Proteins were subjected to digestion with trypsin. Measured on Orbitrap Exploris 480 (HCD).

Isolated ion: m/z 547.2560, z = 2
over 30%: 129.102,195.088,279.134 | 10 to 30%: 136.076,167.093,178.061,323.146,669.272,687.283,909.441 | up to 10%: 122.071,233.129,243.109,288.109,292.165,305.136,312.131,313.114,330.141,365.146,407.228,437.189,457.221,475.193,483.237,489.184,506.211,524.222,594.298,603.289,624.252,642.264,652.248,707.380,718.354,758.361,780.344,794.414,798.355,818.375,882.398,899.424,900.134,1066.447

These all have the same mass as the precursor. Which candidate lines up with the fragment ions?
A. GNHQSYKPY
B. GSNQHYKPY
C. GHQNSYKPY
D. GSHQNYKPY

C fits best. Matched b and y ions: 5 for A, 4 for B, 8 for C and 4 for D.

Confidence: almost certain
Annotated peaks: 136.08 is Imm-Y; 167.09 is a2; 195.09 is b2; 243.11 is int. QN; 279.13 is y2; 292.17 is int. YK; 305.14 is b3-H2O; 312.13 is int. QNS-H2O; 323.15 is b3; 330.14 is int. QNS; 365.15 is int. NSY; 407.23 is y3; 437.19 is b4; 506.21 is b5-H2O; 524.22 is b5; 669.27 is b6-H2O; 687.28 is b6; 798.36 is b7-NH3; 882.40 is y7-NH3; 899.42 is y7